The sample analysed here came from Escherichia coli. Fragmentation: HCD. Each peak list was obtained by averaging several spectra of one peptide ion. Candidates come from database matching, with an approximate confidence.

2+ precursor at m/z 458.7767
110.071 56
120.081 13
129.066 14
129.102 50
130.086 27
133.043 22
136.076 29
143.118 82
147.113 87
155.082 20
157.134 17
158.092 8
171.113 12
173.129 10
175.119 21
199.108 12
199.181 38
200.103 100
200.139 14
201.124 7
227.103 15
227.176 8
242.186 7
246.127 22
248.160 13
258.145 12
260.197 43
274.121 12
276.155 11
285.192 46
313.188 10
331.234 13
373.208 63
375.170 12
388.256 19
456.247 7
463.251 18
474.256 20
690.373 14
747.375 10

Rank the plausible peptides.
* LLNISQTK	firm

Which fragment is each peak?
y1-H2O (129.102), y1-NH3 (130.086), y1 (147.113), a2 (199.181), b2 (227.176), y2 (248.160), y4 (463.251), y6 (690.373)

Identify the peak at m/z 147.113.
m/z 147.113 is y1: the last residue (K), charge 1+.

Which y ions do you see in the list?
y1, y2, y4 and y6.

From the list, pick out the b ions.
b2.